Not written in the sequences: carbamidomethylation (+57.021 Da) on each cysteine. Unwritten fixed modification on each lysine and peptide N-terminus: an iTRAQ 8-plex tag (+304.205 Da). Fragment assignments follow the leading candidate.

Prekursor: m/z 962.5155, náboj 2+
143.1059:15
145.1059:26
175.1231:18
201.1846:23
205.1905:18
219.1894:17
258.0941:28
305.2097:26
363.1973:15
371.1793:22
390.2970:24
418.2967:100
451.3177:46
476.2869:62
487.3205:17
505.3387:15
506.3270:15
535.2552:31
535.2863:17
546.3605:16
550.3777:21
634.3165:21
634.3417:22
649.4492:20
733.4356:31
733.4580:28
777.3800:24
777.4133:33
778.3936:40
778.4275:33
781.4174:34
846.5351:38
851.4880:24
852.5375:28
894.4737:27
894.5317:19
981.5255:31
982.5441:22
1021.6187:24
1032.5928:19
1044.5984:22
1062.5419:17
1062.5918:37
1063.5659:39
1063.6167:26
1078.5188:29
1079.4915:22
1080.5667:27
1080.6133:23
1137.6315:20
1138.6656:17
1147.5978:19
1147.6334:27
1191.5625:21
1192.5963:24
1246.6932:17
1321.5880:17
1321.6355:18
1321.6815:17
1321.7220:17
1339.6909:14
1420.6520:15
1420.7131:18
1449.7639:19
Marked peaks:
cleaved tag 305.2097
y3 363.1973
a1 390.2970
b1 418.2967
y4 476.2869
b2-H2O 487.3205
b2 505.3387
b4 733.4356
y6 777.3800
b5 846.5351
b6 1032.5928
b7 1147.6334
y9 1191.5625
Possible peptides:
* LSVEIWDWDLTSR (confident, 99%)
Modified residues: only the fixed ones
Theoretical neutral mass: 1923.0045 Da
Precursor mass error: +6.2 ppm
Bonds covered: 8 of 12
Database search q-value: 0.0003
Source protein: Protein kinase C (PRKCB, A0ABI7YS37)
Residues: 240-252
Taxon: Felis catus
Stretches of unproven order: V3-E4, W8-D9, T11-R13

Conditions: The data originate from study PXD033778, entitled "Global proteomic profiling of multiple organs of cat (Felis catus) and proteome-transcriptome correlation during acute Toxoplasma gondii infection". Derived from Felis catus. The digesting enzyme was trypsin. Tandem mass spectra were obtained on TripleTOF 5600.